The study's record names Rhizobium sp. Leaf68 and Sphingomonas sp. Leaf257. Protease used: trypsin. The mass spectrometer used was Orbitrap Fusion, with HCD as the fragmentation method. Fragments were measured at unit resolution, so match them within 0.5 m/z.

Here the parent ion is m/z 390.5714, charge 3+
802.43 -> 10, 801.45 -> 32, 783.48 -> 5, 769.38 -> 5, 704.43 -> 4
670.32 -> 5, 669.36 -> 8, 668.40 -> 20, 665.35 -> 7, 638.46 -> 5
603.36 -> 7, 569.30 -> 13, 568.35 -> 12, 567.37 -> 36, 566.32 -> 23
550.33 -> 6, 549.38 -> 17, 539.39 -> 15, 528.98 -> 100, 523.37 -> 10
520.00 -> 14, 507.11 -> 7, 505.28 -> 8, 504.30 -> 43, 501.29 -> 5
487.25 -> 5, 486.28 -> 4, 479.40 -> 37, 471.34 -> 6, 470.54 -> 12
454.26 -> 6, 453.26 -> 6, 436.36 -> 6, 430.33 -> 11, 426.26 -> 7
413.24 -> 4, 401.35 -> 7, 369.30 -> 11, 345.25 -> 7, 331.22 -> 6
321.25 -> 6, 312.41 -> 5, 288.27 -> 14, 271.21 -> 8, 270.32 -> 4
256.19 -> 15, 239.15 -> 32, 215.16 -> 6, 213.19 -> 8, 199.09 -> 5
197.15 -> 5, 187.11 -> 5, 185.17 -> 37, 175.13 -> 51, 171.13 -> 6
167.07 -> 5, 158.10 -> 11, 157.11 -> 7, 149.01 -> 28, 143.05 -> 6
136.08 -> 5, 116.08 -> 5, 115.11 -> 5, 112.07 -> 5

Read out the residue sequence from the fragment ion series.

Precursor at m/z 390.5714 and 3+, hence neutral mass 1168.692 Da.

y series from the C-terminal end, starting value H2O + H+ (19.018):
y1 175.13: +156.11 = R
y2 288.27: +113.14 = L/I
y4 504.30: +216.03 = a gap (could be D + T, or E + S, in either order)
y5 603.36: +99.06 = V
y6 704.43: +101.07 = T
y7 801.45: +97.02 = P
End of the y ladder to MH+: 368.25 = a gap (residues unknown)

Starting from a proton (1.007), the b series reads from the N-terminus:
b2 213.19: +212.18 = a gap (could be D + P, or L/I + V, in either order)
b3 369.30: +156.11 = R
b5 567.37: +198.07 = a gap (could be P + T, or V + V, in either order)

These steps get as far as [gap 212.18]RPTV[gap 216.03]LR, leaving the gaps open. L is written for L/I.

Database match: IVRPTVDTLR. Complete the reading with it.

212.18 = IV (calculated 212.152)
216.03 = DT (calculated 216.075)
Peptide mass: 1168.693 Da (calculated).

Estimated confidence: secure, 99%
Fragment matches:
| m/z | ion |
|---|---|
| 157.11 | y1-H2O |
| 158.10 | y1-NH3 |
| 175.13 | y1 |
| 185.17 | a2 or b3²⁺ |
| 213.19 | b2 |
| 271.21 | y2-NH3 |
| 288.27 | y2 |
| 369.30 | b3 |
| 401.35 | y7²⁺ |
| 479.40 | y8²⁺ |
| 486.28 | y4-H2O |
| 487.25 | y4-NH3 |
| 504.30 | y4 |
| 505.28 | y4 M+1 |
| 520.00 | y9-H2O²⁺ |
| 528.98 | y9²⁺ |
| 539.39 | a5 |
| 549.38 | b5-H2O |
| 567.37 | b5 |
| 568.35 | b5 M+1 |
| 603.36 | y5 |
| 704.43 | y6 |
| 783.48 | y7-H2O |
| 801.45 | y7 |
| 802.43 | y7 M+1 |